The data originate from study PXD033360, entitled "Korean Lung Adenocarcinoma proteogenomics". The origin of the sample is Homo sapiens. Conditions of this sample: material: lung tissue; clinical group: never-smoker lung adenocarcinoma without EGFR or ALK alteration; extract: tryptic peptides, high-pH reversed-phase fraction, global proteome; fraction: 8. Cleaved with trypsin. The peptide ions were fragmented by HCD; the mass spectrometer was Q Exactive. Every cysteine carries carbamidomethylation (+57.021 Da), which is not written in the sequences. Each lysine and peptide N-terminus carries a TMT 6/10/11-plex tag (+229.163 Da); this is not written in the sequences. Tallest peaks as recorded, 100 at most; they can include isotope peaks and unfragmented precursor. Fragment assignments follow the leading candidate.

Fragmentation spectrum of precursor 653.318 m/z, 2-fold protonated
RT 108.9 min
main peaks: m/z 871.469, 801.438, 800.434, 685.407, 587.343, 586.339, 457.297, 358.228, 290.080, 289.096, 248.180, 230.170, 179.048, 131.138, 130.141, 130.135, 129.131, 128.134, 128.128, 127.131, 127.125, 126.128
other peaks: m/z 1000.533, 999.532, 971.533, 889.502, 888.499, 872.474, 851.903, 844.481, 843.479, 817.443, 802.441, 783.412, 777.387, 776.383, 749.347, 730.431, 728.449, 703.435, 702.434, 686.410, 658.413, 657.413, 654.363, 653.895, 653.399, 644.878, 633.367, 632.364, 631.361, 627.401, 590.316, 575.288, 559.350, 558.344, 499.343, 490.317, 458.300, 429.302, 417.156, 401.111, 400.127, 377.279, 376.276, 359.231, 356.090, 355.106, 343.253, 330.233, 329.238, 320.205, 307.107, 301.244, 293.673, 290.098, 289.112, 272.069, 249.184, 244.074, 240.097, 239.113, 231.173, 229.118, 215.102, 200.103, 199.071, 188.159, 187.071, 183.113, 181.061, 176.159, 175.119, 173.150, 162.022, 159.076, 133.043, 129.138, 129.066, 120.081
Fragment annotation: y1 +C = 179.05; y2 +Q = 307.11; b1 +Q = 358.23; b2 +V = 457.30; b3 +E = 586.34; b4 +V = 685.41; b5 +D = 800.43; b6 +A = 871.47; b7 +Q = 999.53; y2-H2O = 289.10; y2-NH3 = 290.08; y3-H2O = 417.16; b5-NH3 = 783.41; a1 = 330.23; a2 = 429.30; a3 = 558.34; a4 = 657.41; a6 = 843.48; a7 = 971.53; internal DA-CO = 159.08; internal DA = 187.07; internal AQ = 200.10; internal VD = 215.10; internal VE = 229.12; imm(C(cam)) = 133.04; cleaved tag = 230.17; reporter = 126.13; reporter = 127.13; reporter = 127.13; reporter = 128.13; reporter = 128.13; reporter = 129.13; reporter = 129.14; reporter = 130.14; reporter = 130.14; reporter = 131.14; cleaved tag 13C = 231.17; y2-H2O 13C = 290.10; b1 13C = 359.23; b2 13C = 458.30; a3 13C = 559.35; b3 13C = 587.34; a4 13C = 658.41; b4 13C = 686.41; b5 13C = 801.44; b5 13C2 = 802.44; a6 13C = 844.48; b6 13C = 872.47; b7 13C = 1000.53
Peptide matches:
* QVEVDAQQC (0.99)
Modifications: only the fixed ones
Formula: C50[13C]4H89N14[15N]O20S
Calculated mass: 1304.6234 Da
Intensity explained: 79%
Neutral mass: 1304.621 Da
Peptide ends: one end was not made by the enzyme